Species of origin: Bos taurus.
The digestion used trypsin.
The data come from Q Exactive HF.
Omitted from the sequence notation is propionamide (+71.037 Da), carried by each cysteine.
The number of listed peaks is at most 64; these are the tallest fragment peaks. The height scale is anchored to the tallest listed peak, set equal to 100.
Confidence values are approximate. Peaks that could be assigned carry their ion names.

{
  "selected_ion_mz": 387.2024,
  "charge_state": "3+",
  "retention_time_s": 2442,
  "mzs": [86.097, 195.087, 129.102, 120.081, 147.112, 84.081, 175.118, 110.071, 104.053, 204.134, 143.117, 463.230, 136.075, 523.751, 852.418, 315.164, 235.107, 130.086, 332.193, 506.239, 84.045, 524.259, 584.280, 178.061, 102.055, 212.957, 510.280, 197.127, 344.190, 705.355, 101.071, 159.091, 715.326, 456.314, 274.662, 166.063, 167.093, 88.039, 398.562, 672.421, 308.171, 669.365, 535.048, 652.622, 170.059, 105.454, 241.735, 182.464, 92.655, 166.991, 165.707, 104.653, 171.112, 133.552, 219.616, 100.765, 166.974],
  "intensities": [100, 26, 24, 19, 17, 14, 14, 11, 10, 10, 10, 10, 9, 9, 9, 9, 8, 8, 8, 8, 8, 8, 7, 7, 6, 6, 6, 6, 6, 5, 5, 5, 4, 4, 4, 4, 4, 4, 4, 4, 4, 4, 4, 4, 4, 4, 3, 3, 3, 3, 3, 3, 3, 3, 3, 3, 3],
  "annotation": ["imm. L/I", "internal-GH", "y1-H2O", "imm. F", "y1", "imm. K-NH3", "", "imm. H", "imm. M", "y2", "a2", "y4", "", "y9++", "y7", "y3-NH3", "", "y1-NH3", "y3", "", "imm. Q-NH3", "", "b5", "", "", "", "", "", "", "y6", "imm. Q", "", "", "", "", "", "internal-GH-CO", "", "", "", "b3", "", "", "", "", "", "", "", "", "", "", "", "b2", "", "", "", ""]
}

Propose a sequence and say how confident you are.
IGHFQ(+0.98)LMQGK 99%

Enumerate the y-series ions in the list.
y1, y2, y3, y4, y6, y7 and y9.

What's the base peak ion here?
The signal at m/z 86.097 corresponds to imm. L/I, namely the immonium ion of leucine or isoleucine.

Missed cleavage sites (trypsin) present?
None.